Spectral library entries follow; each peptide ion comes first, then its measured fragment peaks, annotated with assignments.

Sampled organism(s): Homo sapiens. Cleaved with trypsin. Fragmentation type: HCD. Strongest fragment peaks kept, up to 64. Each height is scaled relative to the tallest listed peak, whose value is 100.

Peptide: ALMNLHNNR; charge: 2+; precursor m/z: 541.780
-----
> 110.072 12 = immonium H;
> 129.102 22;
> 138.055 4;
> 157.134 100 = a2;
> 169.134 8;
> 173.128 6;
> 175.119 20 = y1;
> 185.129 54 = b2;
> 200.140 7;
> 217.137 6 = int(LM-CO);
> 218.096 6 = int(MN-CO);
> 218.150 7;
> 226.119 14;
> 244.129 5;
> 245.132 7 = int(LM);
> 246.091 41 = int(MN);
> 251.151 7 = int(LH);
> 252.109 7 = int(HN);
> 270.635 25 = y4^2;
> 271.149 13 = y2-H2O;
> 284.010 6;
> 289.162 18 = y2;
> 299.172 10;
> 316.170 6 = b3;
> 327.177 16 = y5^2;
> 332.170 8 = b6-NH3^2;
> 359.174 12 = int(LMN);
> 360.156 4;
> 365.194 5 = int(NLH);
> 367.174 8;
> 369.150 6;
> 375.686 6 = y6-NH3^2;
> 384.199 15 = y6^2;
> 385.191 11 = y3-H2O;
> 386.177 16 = y3-NH3;
> 389.685 6;
> 403.205 71 = y3;
> 412.259 5;
> 413.186 7 = b4-NH3;
> 414.271 13;
> 430.212 9 = b4;
> 441.207 22 = y7-NH3^2;
> 449.720 42 = y7^2;
> 463.206 4;
> 468.241 4;
> 496.237 6 = int(MNLH);
> 498.273 6;
> 506.260 8 = y8^2;
> 511.749 12;
> 523.238 19 = y4-NH3;
> 533.266 11 = p-NH3^2;
> 550.249 6;
> 636.324 9 = y5-NH3;
> 653.348 75 = y5;
> 663.330 5 = b6-NH3;
> 677.350 4;
> 704.453 5;
> 721.467 12;
> 722.465 37;
> 750.364 19 = y6-NH3;
> 767.390 94 = y6;
> 778.363 12;
> 881.403 17 = y7-NH3;
> 898.432 74 = y7
-----
Assignment confidence: 99%